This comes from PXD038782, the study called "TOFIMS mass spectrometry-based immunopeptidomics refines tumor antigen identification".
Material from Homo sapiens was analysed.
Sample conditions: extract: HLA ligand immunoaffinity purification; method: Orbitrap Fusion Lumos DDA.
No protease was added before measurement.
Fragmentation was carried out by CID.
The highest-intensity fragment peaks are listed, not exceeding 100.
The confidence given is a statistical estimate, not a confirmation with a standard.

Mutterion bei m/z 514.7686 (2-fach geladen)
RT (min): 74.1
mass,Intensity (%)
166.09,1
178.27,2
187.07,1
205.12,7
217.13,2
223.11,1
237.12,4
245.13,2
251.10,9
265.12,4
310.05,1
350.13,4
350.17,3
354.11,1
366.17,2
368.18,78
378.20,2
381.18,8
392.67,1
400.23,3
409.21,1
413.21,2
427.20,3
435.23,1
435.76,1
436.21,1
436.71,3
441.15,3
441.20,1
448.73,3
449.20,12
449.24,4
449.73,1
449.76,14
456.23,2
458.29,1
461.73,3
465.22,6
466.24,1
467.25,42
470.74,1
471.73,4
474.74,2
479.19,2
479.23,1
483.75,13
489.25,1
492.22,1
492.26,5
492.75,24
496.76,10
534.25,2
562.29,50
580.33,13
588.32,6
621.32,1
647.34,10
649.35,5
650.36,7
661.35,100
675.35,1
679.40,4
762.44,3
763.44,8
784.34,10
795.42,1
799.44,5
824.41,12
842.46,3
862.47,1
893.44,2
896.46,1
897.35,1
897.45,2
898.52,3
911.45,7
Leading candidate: DAYVIVYSV
How sure: confident
Alternatives: n/a
Mods: none
Molecular formula: C49H73N9O15
Explained intensity: 62%
Bonds covered: 7 of 8
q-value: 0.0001
Protein: GTP-binding protein RAD (RRAD, P55042)
Location: 163-171
Neutral mass: 1027.523 Da
Explained peaks: b2 (187.07), y2 (205.12), int YS-CO (223.11), int YS (251.10), b3 (350.13), y3-H2O (350.17), y3 (368.18), b4 (449.20), y4-H2O (449.24), y4 (467.25), b5 (562.29), y5 (580.33), b6 (661.35), y6 (679.40), b7 (824.41), y7 (842.46), b8-H2O (893.44), b8 (911.45)